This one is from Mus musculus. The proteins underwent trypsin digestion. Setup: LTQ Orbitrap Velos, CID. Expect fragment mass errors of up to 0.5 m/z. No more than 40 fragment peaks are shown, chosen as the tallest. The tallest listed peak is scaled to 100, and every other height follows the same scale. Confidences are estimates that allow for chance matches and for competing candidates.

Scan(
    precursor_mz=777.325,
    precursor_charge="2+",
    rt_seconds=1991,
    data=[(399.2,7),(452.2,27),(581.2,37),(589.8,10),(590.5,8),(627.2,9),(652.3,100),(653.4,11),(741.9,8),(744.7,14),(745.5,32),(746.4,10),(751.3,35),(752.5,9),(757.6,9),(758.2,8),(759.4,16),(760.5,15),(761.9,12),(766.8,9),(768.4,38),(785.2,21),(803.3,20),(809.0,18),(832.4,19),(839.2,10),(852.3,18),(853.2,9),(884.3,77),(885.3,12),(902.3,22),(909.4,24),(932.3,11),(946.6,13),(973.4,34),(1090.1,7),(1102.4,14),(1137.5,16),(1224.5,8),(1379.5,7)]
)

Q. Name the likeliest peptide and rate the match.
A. C[Nethylmaleimide]TSC[Nethylmaleimide]GTVAENYR 0.99

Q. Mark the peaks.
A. 452.2 [y3] | 581.2 [y4] | 652.3 [y5] | 751.3 [y6] | 852.3 [y7] | 909.4 [y8] | 1137.5 [y9] | 1224.5 [y10] | 803.3 [b6] | 902.3 [b7] | 973.4 [b8] | 1102.4 [b9] | 1379.5 [b11] | 399.2 [b3-18] | 627.2 [b4-18] | 785.2 [b6-18] | 884.3 [b7-18] | 768.4 [precursor-18^2+] | 653.4 [y5 isotope] | 752.5 [y6 isotope] | 853.2 [y7 isotope] | 885.3 [b7-18 isotope]

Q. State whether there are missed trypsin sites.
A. Count: 0.

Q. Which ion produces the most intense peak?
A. It is y5 at m/z 652.3: the last 5 residues (AENYR), charge 1+.

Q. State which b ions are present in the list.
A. b6, b7, b8, b9 and b11.

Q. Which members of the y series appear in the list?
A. y3, y4, y5, y6, y7, y8, y9 and y10.